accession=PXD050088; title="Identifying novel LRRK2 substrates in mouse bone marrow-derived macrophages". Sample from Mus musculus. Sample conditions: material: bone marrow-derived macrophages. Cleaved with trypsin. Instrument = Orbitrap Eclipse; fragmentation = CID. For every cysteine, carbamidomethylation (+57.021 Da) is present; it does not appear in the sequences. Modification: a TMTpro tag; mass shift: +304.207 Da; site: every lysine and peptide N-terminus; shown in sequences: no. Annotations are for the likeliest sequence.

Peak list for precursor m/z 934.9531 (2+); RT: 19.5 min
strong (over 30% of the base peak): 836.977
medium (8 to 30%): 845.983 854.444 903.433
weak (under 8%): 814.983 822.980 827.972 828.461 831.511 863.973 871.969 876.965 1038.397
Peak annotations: y4 at 831.51, b5 at 1038.40
Interpretation: S[Phospho]RS[Phospho]QDRSHK, uncertain